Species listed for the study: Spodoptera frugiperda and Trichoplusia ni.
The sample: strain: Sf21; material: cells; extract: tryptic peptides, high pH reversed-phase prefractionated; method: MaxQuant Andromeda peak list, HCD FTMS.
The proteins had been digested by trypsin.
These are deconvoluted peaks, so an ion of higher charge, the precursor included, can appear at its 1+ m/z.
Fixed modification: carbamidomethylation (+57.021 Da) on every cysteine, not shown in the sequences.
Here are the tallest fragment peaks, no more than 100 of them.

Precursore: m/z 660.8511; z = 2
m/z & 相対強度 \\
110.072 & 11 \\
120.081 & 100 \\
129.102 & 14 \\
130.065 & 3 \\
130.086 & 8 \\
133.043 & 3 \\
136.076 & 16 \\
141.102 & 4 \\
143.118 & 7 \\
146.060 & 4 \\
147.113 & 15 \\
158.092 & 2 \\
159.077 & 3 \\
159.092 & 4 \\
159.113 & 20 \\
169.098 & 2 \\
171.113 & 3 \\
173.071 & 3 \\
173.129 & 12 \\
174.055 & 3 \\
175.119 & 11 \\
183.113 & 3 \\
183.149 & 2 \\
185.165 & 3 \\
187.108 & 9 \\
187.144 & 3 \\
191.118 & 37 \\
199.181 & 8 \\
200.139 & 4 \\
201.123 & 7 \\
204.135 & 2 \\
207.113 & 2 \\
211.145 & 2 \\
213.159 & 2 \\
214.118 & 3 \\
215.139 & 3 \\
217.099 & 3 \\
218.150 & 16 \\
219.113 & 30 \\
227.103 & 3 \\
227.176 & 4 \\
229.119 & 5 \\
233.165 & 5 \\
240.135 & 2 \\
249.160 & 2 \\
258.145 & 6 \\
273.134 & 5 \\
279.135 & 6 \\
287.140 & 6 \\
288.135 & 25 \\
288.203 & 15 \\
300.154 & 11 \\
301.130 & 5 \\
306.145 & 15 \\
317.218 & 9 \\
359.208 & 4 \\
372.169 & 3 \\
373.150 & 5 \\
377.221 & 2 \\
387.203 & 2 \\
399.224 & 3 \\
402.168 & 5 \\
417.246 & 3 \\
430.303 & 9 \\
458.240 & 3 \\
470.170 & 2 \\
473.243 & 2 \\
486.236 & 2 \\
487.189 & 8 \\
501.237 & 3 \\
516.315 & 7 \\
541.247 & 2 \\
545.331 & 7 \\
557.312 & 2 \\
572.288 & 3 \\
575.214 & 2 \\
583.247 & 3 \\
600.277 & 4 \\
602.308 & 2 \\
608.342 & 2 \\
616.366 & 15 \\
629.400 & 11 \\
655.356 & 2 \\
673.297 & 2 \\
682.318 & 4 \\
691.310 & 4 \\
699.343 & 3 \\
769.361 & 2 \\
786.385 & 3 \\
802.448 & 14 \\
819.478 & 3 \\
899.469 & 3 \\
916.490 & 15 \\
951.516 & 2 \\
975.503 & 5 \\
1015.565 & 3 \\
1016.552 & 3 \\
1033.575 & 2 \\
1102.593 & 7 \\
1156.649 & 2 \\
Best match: FASVNWADLVAK
Posterior probability: 0.99
Mods: none; Elemental formula: C62H93N15O17; Monoisotopic mass: 1319.6874 Da; Mass error: +0.2 ppm; Explained intensity: 65%; Bonds covered: 10 of 11; Peptide ends: one end was not made by the enzyme; Residues the ladder does not order: F1-A2
Fragment ions: 147.113 [y1], 218.150 [y2], 317.218 [y3], 430.303 [y4], 545.331 [y5], 616.366 [y6], 802.448 [y7], 916.490 [y8], 1015.565 [y9], 1102.593 [y10], 219.113 [b2], 306.145 [b3], 129.102 [y1-H2O], 130.086 [y1-NH3], 200.139 [y2-H2O], 201.123 [y2-NH3], 899.469 [y8-NH3], 288.135 [b3-H2O], 387.203 [b4-H2O], 191.118 [a2], 143.118 [int(VA-CO)], 159.077 [int(AS)], 159.113 [int(SV-CO)], 169.098 [int(SV-H2O)], 171.113 [int(VA)], 185.165 [int(LV-CO)], 187.108 [int(SV)], 213.159 [int(LV)], 214.118 [int(VN)], 229.119 [int(DL)], 240.135 [int(ASV-H2O)], 258.145 [int(ASV)], 273.134 [int(NW-CO)], 300.154 [int(ADL)], 301.130 [int(NW)], 372.169 [int(NWA)], 373.150 [int(WAD)], 399.224 [int(ADLV)], 486.236 [int(WADL)], 120.081 [immonium F], 159.092 [immonium W]